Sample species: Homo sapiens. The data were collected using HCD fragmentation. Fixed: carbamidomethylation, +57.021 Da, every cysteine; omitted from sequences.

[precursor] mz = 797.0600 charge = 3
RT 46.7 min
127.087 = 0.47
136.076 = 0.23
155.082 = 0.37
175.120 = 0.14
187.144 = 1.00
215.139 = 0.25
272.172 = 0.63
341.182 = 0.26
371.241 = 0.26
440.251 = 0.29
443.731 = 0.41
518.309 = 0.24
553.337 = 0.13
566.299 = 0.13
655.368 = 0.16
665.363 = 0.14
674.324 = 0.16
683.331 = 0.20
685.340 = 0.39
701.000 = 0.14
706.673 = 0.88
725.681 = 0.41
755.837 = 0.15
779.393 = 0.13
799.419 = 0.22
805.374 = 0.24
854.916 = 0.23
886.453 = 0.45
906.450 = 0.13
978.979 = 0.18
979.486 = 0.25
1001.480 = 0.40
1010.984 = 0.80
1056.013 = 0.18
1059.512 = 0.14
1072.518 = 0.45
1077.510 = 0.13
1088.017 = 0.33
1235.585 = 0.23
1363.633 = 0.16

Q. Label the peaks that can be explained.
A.
ion	m/z
y1 +R	175.120
y2 +P	272.172
y3 +V	371.241
y4 +F	518.309
y5 +H	655.368
y7 +GS	799.419
y8 +S	886.453
y8++	443.731
y9 +D	1001.480
y10 +A	1072.518
y11 +Y	1235.585
y12 +Q	1363.633
y13++ +M(ox)	755.837
y14++ +V	805.374
y15++ +V	854.916
y18++ +PSQ	1010.984
y19+++ +P	706.673
y20++ +G	1088.017
y20+++	725.681
b2 +TL	215.139
b20++	1059.512
y18-CH4SO++	978.979
y20-CH4SO++	1056.013
a2	187.144
int. GP-CO	127.087
int. GP	155.082
Imm-Y	136.076
y18-CH4SO++ isotope	979.486

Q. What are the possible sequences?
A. TLGPPSQVVM(ox)QYADSGSHFVPR (prob. 0.99)